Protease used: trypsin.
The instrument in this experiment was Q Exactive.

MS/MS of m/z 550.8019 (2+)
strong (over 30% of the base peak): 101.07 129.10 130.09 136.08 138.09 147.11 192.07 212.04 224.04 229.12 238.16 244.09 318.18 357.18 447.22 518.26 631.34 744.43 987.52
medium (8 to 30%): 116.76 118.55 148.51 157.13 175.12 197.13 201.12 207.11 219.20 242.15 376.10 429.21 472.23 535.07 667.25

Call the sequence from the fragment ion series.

A neutral mass of 1099.589 Da follows from the precursor at m/z 550.8019 with charge 2+.

The y ladder begins at 19.018 (water plus a proton) and is read from the C-terminus:
y1 147.11: +128.09 = K
y3 318.18: +171.07 = a gap that fits G + N (order open)
y4 447.22: +129.04 = E
y5 518.26: +71.04 = A
y6 631.34: +113.08 = L/I
y7 744.43: +113.09 = L/I
y9 987.52: +243.09 = a gap that fits D + Q, or E + N, or G + W (order open)
Spacing between the final y ion and MH+: 113.08 = L/I

Starting from a proton (1.007), the b series reads from the N-terminus:
b2 229.12: +228.11 = a gap that fits D + L/I, or E + V, or M + P (order open)
b3 357.18: +128.06 = Q

Given the precursor mass, the b ion at 229.12 and the y ion at 987.52 break bonds that are 115.04 apart: D

Sequence with mass gaps: LDQLLAE<171.07>K. Read L as L or I.

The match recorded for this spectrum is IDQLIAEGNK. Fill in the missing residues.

171.07 Da is GN, whose residues add up to 171.064.
Total: 1099.587 Da calculated, 1099.589 Da from the precursor.

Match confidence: secure
Annotation: [(357.18, "b3"), (129.10, "y1-H2O"), (518.26, "y5"), (631.34, "y6"), (147.11, "y1"), (987.52, "y9"), (447.22, "y4"), (101.07, "imm Q"), (318.18, "y3"), (130.09, "y1-NH3"), (229.12, "b2"), (744.43, "y7"), (244.09, "internal DQ"), (201.12, "a2"), (429.21, "y4-H2O"), (242.15, "internal QL")]